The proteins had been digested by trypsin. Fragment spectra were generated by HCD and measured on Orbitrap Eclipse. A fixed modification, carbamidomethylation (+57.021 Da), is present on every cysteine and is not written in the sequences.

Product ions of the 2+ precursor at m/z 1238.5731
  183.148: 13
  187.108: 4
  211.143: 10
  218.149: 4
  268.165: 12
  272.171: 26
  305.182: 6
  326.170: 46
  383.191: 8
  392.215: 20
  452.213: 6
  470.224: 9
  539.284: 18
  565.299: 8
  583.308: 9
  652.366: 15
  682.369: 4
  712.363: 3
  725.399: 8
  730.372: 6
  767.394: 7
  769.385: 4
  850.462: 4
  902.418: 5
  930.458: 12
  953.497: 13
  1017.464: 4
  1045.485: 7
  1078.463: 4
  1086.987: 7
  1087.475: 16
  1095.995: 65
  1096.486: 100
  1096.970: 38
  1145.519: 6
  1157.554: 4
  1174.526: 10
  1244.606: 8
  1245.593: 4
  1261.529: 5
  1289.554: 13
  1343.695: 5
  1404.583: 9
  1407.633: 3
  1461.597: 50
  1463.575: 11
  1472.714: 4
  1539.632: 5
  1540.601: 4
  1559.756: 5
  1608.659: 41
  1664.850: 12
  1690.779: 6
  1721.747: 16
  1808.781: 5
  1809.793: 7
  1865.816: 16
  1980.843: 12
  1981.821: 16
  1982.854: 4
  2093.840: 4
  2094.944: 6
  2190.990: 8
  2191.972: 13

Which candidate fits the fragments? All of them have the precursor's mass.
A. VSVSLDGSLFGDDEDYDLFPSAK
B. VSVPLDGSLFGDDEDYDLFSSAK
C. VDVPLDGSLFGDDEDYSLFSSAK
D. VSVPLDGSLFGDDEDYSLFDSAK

B

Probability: 0.99
Peak assignments: PL-CO internal 183.148, b2 187.108, PL internal 211.143, y2 218.149, b3-H2O 268.165, y3 305.182, PLD internal 326.170, PLDG internal 383.191, y4 392.215, PLDGS internal 470.224, y5 539.284, PLDGSL internal 583.308, y6 652.366, y7 767.394, b9-H2O 850.462, y8 930.458, y9 1045.485, y20-H2O++ 1086.987, y20-NH3++ 1087.475, y20++ 1095.995, y21++ 1145.519, y10 1174.526, y11 1289.554, y12 1404.583, y13 1461.597, y14 1608.659, y15 1721.747, y16 1808.781, y16 M+1 1809.793, y17 1865.816, y18 1980.843, y20 2190.990
Probable co-eluting peptide: QTEVETVMSEVSGFPMPQLDPR (2+, m/z 1239.07): y2 272.171, y6 725.399, y11 1244.606, y13 1472.714, y14 1559.756